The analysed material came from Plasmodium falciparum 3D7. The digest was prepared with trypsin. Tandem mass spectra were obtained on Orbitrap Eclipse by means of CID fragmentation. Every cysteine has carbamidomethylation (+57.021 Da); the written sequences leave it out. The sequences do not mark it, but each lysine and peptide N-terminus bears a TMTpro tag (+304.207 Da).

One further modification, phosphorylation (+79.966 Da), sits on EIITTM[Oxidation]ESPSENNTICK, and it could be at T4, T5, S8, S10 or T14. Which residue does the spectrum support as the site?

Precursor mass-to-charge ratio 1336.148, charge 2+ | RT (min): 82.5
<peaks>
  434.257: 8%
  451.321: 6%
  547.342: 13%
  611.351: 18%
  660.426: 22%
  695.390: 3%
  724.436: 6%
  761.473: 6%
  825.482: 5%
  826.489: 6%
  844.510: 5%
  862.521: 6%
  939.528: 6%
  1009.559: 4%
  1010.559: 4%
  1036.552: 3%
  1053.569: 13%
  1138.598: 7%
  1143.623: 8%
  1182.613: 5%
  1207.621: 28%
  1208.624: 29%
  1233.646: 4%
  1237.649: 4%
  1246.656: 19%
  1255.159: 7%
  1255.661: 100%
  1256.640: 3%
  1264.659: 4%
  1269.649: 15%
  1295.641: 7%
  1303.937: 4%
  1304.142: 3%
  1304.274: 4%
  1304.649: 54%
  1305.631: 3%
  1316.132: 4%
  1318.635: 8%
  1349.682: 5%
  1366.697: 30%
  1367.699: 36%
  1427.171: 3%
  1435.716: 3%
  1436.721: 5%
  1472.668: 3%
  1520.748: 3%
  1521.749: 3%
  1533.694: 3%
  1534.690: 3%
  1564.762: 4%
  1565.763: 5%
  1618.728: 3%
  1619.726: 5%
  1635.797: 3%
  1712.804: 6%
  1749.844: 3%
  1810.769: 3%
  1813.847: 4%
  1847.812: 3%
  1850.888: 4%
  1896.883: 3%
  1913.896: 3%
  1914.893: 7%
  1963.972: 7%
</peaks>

Evidence: y8 at 1269.649 and y9 at 1366.697. Fits S8. Does not fit S10. The modification must be on S8, not on T5, to fit b5 at 862.521, b6 at 1009.559 and b7 at 1138.598. Supporting ion data: b4 at 761.473, b5 at 862.521 and b7 at 1138.598. Fit: S8, not T4. With the modification at S8, the peptide reads EIITTM[Oxidation]ES[Phospho]PSENNTICK.

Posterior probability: 99%
Labelled peaks: 1367.699 -> y9 M+1 | 1366.697 -> y9 | 1208.624 -> b8-H3PO4 M+1 | 1207.621 -> b8-H3PO4 | 660.426 -> b3 | 611.351 -> y2 | 1269.649 -> y8 | 1053.569 -> y6 | 547.342 -> b2 | 434.257 -> b1 | 1138.598 -> b7 | 1914.893 -> y14-H3PO4 M+1 | 761.473 -> b4 | 939.528 -> y5 | 451.321 -> y1 | 724.436 -> y3 | 862.521 -> b5 | 1565.763 -> y11-H3PO4 M+1 | 1182.613 -> y7 | 825.482 -> y4 | 1436.721 -> y10-H3PO4 M+1 | 1619.726 -> b11 M+1 | 1349.682 -> y9-NH3 | 844.510 -> b5-H2O | 1010.559 -> b6 M+1 | 1009.559 -> b6 | 1564.762 -> y11-H3PO4 | 1435.716 -> y10-H3PO4 | 1534.690 -> y10 M+1 | 1913.896 -> y14-H3PO4 | 1521.749 -> b11-H3PO4 M+1 | 1036.552 -> y6-NH3 | 1533.694 -> y10 | 1520.748 -> b11-H3PO4 | 1304.142 -> prec-CH4SO²⁺ | 1618.728 -> b11